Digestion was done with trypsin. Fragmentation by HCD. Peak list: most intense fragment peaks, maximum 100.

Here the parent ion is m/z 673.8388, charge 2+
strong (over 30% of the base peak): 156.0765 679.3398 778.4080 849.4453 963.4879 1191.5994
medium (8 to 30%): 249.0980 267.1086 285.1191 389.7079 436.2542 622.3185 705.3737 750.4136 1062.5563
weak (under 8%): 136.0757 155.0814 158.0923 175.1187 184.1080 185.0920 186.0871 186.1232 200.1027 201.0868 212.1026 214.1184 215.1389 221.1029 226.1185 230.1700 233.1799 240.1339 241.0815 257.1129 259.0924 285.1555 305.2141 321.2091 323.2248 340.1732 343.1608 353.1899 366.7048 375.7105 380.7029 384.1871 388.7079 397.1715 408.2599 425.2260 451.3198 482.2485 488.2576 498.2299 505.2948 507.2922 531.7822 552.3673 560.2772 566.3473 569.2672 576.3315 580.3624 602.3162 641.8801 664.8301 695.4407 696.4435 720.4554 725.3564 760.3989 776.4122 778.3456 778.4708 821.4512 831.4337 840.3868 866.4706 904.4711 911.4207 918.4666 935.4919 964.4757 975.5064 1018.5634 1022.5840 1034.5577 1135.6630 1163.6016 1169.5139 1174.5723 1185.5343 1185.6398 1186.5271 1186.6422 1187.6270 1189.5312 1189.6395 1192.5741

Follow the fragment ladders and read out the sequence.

The precursor sits at m/z 673.8388 with charge 2+, so the neutral mass is 1345.663 Da.

y series (read from the C-terminus; start 19.018, water plus a proton):
y1 156.0765: +137.0587 = H
y2 285.1191: +129.0426 = E
y3 384.1871: +99.0680 = V
y4 498.2299: +114.0428 = N
y5 569.2672: +71.0373 = A
y ion 725.3564: +156.0892 = perhaps R, or G + V (order unknown)
y ion 840.3868: +115.0304 = D
y ion 911.4207: +71.0339 = A
From the end of the y ladder to the whole peptide (MH+): 435.25 = M with the terminal +304.21

The b series is read from the N-terminus and starts from a proton (1.007):
b1 436.2542: +435.2469 = M with the terminal +304.21
b2 507.2922: +71.0380 = A
b3 622.3185: +115.0263 = D
b4 679.3398: +57.0213 = G
b5 778.4080: +99.0682 = V
b6 849.4453: +71.0373 = A
b7 963.4879: +114.0426 = N
b8 1062.5563: +99.0684 = V
b9 1191.5994: +129.0431 = E
Remaining mass between the last b ion and MH+ - H2O: 137.06 = H

Matched peptide: [TMTpro]-MADGVANVEH. Calculated mass: 1345.662 Da.

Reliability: secure
What each peak is: 156.08 y1, 158.09 int(AN-28), 186.09 int(AN), 186.12 int(NV-28), 214.12 int(NV), 267.11 y2-18, 285.12 y2, 285.16 int(VAN), 305.21 intact tag, 343.16 int(NVE), 384.19 y3, 408.26 a1, 436.25 b1, 498.23 y4, 507.29 b2, 569.27 y5, 622.32 b3, 664.83 precursor-18^2, 679.34 b4, 725.36 y7, 750.41 a5, 760.40 b5-18, 778.41 b5, 821.45 a6, 831.43 b6-18, 840.39 y8, 849.45 b6, 911.42 y9, 935.49 a7, 963.49 b7, 1034.56 a8, 1062.56 b8, 1163.60 a9, 1174.57 b9-17, 1191.60 b9